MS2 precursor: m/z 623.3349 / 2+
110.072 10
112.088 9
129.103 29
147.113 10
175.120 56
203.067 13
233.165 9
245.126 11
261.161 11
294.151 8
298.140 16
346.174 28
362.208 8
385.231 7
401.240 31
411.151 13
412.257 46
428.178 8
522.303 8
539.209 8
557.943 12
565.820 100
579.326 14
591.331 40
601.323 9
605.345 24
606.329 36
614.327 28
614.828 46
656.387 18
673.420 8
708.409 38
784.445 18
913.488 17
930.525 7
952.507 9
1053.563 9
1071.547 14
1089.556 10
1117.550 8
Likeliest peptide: DSIEQGTIARR - very high, 99%
Mods: none
Calculated monoisotopic mass: 1244.6473 Da
Precursor error: +6.4 ppm
Intensity explained: 42%
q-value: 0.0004
Observed mass: 1244.655 Da
Order taken from the database: I3-E4, Q5-R10
Annotation:
- 175.120: y1+
- 401.240: y7++
- 522.303: y9++
- 565.820: y10++
- 203.067: b2+
- 1071.547: b10+
- 385.231: y3-NH3+
- 656.387: y6-NH3+
- 784.445: y7-NH3+
- 913.488: y8-NH3+
- 298.140: b3-H2O+
- 614.327: precursor-H2O++
- 112.088: imm R-NH3

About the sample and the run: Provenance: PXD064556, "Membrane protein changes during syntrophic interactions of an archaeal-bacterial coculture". The study's record names Nitratidesulfovibrio vulgaris str. Hildenborough and Methanococcus maripaludis S2. Recorded for this sample: material: whole cells; medium: CCMA medium, anaerobic, 37 °C; time: stationary phase. The proteins underwent trypsin digestion. Which instrument and fragmentation? Orbitrap Exploris 480 and HCD.